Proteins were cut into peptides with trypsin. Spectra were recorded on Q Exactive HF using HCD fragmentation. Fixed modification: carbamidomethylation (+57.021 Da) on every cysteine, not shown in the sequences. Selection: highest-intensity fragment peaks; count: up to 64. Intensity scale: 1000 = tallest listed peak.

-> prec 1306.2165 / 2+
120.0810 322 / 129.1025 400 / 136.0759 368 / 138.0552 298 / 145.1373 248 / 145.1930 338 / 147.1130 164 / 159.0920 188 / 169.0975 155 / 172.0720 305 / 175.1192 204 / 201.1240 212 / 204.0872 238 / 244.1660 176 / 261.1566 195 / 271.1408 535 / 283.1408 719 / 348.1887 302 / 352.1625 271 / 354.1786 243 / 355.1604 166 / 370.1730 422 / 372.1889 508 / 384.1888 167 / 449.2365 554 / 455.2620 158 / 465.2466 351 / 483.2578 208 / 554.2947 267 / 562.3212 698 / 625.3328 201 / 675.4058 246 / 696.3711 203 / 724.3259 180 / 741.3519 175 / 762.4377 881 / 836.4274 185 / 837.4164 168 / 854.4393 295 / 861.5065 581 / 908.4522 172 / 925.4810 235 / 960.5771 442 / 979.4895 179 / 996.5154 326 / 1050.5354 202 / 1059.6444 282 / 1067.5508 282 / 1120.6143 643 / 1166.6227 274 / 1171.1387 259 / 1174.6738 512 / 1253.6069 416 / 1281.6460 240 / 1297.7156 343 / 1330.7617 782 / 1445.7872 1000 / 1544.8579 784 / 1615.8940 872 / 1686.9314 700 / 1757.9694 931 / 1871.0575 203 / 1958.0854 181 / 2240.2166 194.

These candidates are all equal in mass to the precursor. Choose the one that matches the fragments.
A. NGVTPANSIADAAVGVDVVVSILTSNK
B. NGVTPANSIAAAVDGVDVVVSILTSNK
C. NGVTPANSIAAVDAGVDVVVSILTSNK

NGVTPANSIAAAVDGVDVVVSILTSNK, candidate B.

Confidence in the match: almost certain
Assigned peaks: 147.1130 y1 | 261.1566 y2 | 348.1887 y3 | 449.2365 y4 | 562.3212 y5 | 675.4058 y6 | 762.4377 y7 | 861.5065 y8 | 960.5771 y9 | 1059.6444 y10 | 1174.6738 y11 | 1330.7617 y13 | 1445.7872 y14 | 1544.8579 y15 | 1615.8940 y16 | 1686.9314 y17 | 1757.9694 y18 | 1871.0575 y19 | 1958.0854 y20 | 2240.2166 y23 | 1120.6143 y23^2 | 1171.1387 y24^2 | 172.0720 b2 | 271.1408 b3 | 372.1889 b4 | 741.3519 b8 | 854.4393 b9 | 925.4810 b10 | 996.5154 b11 | 1067.5508 b12 | 1166.6227 b13 | 1281.6460 b14 | 129.1025 y1-H2O | 354.1786 b4-H2O | 355.1604 b4-NH3 | 724.3259 b8-NH3 | 836.4274 b9-H2O | 837.4164 b9-NH3 | 908.4522 b10-NH3 | 979.4895 b11-NH3 | 169.0975 int PA | 201.1240 int VT | 283.1408 int PAN | 370.1730 int PANS | 384.1888 int TPAN | 483.2578 int PANSI | 554.2947 int PANSIA